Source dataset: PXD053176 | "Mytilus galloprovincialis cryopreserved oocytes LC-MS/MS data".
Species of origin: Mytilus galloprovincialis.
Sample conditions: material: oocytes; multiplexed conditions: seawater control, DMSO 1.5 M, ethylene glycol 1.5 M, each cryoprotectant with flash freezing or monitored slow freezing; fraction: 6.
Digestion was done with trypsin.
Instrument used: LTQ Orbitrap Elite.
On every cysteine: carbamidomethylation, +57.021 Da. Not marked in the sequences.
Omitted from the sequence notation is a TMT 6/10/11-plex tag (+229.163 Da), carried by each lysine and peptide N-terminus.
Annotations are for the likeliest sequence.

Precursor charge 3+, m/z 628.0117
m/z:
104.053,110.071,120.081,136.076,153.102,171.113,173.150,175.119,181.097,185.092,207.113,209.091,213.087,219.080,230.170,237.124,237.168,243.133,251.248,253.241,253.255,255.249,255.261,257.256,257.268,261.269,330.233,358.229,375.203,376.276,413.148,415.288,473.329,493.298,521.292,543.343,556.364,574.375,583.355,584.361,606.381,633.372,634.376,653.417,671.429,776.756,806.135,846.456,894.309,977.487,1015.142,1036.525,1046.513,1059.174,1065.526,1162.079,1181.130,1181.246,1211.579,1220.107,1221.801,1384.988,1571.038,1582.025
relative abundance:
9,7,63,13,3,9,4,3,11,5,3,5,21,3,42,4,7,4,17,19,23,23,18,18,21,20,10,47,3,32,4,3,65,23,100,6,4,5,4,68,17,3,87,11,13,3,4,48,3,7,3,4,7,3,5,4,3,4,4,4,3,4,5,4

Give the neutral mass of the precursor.
Neutral mass: 1881.013 Da; formula: (m/z − 1.00728) × 3.

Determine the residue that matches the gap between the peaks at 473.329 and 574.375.
The peaks are 101.046 apart, matching threonine (T) with residue mass 101.048.

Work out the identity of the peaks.
y1 +K 376.276, y2 +P 473.329, y2^2 237.168, y3 +T 574.375, y4 +P 671.429, b1 +Q 358.229, b2 +Y 521.292, b3 +I 634.376, b5 +PD 846.456, y3-H2O 556.364, y4-H2O 653.417, b7-H2O 1046.513, a1 330.233, a2 493.298, a3 606.381, int. PD-CO 185.092, int. PD 213.087, int. MS 219.080, imm. M 104.053, imm. F 120.081, imm. Y 136.076, tag ion 230.170

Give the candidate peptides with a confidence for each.
QYIPDMSFPTPK
Certainty: 0.99

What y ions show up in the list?
y1, y2, y3 and y4.

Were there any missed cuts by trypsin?
No missed cleavages.

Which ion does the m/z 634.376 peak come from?
It is b3 at m/z 634.376: the first 3 residues (QYI), charge 1+.